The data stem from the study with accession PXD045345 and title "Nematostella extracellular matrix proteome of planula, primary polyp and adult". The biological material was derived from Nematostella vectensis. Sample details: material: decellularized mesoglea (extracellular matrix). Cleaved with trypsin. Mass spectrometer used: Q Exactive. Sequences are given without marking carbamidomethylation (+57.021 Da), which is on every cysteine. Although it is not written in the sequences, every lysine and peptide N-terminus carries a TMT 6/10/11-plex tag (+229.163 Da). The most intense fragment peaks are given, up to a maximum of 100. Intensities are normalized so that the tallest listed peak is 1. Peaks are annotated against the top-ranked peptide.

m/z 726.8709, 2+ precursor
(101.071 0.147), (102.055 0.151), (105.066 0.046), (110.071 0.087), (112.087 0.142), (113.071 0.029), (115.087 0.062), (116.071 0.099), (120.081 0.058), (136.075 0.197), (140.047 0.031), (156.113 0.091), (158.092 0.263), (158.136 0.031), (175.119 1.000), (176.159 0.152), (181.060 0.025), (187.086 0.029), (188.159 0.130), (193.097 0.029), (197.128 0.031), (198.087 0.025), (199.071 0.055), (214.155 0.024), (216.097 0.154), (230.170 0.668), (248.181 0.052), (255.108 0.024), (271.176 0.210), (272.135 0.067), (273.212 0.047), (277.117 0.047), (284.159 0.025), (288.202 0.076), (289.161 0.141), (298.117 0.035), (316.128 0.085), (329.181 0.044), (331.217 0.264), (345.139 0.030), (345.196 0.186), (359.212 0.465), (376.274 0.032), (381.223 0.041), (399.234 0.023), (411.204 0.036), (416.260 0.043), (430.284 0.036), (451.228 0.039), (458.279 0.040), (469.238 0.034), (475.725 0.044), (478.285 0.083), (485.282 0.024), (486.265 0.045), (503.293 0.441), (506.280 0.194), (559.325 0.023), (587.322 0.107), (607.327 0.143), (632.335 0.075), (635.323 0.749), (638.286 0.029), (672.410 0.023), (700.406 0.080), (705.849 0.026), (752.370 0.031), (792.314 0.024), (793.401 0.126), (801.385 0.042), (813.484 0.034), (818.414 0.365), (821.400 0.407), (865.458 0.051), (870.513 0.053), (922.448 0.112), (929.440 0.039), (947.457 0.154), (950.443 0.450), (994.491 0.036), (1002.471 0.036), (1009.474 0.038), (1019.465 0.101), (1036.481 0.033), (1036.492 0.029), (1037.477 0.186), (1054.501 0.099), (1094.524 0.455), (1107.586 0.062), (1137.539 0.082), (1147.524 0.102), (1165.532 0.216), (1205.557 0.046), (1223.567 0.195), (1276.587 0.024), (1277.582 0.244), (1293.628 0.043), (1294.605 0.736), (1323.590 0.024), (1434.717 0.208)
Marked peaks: 175.119 -> y1 +R | 288.202 -> y2 +L | 416.260 -> y3 +Q | 503.293 -> y4 +S | 632.335 -> y5 +E | 818.414 -> y6 +W | 947.457 -> y7 +E | 1094.524 -> y8 +F | 359.212 -> b1 +E | 506.280 -> b2 +F | 635.323 -> b3 +E | 821.400 -> b4 +W | 950.443 -> b5 +E | 1037.477 -> b6 +S | 1165.532 -> b7 +Q | 158.092 -> y1-17 | 271.176 -> y2-17 | 399.234 -> y3-17 | 485.282 -> y4-18 | 486.265 -> y4-17 | 801.385 -> y6-17 | 929.440 -> y7-18 | 1019.465 -> b6-18 | 1147.524 -> b7-18 | 331.217 -> a1 | 478.285 -> a2 | 607.327 -> a3 | 922.448 -> a5 | 1009.474 -> a6 | 1137.539 -> a7 | 198.087 -> internal-SQ-18 | 216.097 -> internal-SQ | 277.117 -> internal-FE | 298.117 -> internal-EW-18 | 316.128 -> internal-EW | 329.181 -> internal-SQL | 345.139 -> internal-ESQ | 101.071 -> Q immonium | 102.055 -> E immonium | 112.087 -> R-17 immonium | 120.081 -> F immonium | 230.170 -> tag ion
ID: EFEWESQLR, probability 0.99
Modifications: only the fixed ones
Elemental formula: C63[13C]4H98N15[15N]O20
Calculated mass: 1451.7248 Da
Precursor mass error: +1.7 ppm
Intensity explained: 66%
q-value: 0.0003
From protein: AAA+ ATPase domain-containing protein (NEMVEDRAFT_v1g245829, A7SK91)
Organism: Nematostella vectensis
Observed mass: 1451.727 Da